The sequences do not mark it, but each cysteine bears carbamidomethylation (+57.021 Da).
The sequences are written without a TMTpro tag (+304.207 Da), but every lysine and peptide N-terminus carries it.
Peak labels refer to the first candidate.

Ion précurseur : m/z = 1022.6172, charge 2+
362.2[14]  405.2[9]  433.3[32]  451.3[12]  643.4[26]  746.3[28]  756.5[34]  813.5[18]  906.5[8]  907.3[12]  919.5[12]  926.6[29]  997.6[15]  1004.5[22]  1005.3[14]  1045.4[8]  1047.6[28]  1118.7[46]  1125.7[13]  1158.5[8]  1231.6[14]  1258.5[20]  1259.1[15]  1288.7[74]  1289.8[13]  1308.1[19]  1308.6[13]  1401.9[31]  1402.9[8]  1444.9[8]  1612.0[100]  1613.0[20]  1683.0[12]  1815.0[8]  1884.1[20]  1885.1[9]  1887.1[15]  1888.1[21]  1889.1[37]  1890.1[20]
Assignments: 919.5 [y9] | 1047.6 [y11 +GA] | 1118.7 [y12 +A] | 1231.6 [y13 +I] | 1288.7 [y14 +G] | 1401.9 [y15 +L] | 1612.0 [y17 +PL] | 1683.0 [y18 +A] | 362.2 [b1 +G] | 433.3 [b2 +A] | 643.4 [b4 +PL] | 813.5 [b6 +LG] | 926.6 [b7 +I] | 997.6 [b8 +A] | 1125.7 [b10 +GA] | 1444.9 [b13 +YGV] | 405.2 [a2] | 756.5 [y8 or b5] | 1289.8 [y14 isotope] | 1402.9 [y15 isotope] | 1613.0 [y17 isotope]
Ranked matches: {"GAPLLGIAGAYGVALAAVR": "99%"}
PTMs: only the fixed ones
Theoretical neutral mass: 2043.2165 Da
Precursor mass error: +1.6 ppm
Backbone bonds with an ion: 9 of 18
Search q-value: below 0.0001
Protein's organism: Streptomyces formicae
Neutral mass: 2043.220 Da

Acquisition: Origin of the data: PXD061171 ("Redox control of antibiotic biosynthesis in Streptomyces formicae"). organism=Streptomyces formicae. Digestion: trypsin. Instrument used: Orbitrap Eclipse. Fragmentation used: CID. Fragments were measured at unit resolution, so match them within 0.5 m/z.